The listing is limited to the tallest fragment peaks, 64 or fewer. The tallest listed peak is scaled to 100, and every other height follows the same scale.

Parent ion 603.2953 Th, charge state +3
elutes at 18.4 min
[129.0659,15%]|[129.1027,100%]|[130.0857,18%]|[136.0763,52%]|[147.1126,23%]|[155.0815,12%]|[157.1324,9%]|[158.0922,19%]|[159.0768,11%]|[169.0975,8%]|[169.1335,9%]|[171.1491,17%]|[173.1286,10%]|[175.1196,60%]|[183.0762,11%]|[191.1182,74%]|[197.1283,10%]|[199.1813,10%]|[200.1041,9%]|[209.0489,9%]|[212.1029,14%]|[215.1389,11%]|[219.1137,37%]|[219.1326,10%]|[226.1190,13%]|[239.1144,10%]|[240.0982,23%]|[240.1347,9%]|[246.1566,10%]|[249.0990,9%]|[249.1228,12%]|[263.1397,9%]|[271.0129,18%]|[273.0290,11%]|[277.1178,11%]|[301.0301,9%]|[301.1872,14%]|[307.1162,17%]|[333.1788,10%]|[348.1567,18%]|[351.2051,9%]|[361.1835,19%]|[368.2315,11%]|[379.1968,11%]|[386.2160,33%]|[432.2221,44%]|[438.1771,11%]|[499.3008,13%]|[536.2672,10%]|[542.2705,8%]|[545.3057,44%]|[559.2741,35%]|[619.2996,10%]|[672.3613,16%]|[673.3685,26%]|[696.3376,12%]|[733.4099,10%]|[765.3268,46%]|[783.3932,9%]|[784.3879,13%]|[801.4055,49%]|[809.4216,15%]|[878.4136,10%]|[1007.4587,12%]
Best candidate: AQQHANDLEQQLAS(fo)AR [fairly high]
Calculated monoisotopic mass: 1806.8609 Da
Mass error: +1.8 ppm
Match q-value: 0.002
Organism: Nitrospira moscoviensis
Observed mass: 1806.864 Da
Residues the ladder does not order: A1-Q2, Q3-D7
Assignments:
175.12,y1
765.33,b7
545.31,y5
432.22,y4
673.37,y6
158.09,y1-NH3
361.18,y3
1007.46,b9
183.08,b2-NH3
438.18,int(HAND)
878.41,b8
246.16,y2
200.10,b2

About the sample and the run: The sample was sourced from Nitrospira moscoviensis. Conditions of this sample: strain: M-1; genome: NZ_CP011801.1; material: cells; medium: NOB mineral salts medium with nitrite; setting: membrane bioreactor, steady state; extract: membrane protein fraction (DDM solubilised). Proteins were proteolysed with trypsin. Mass spectrometer: Q Exactive.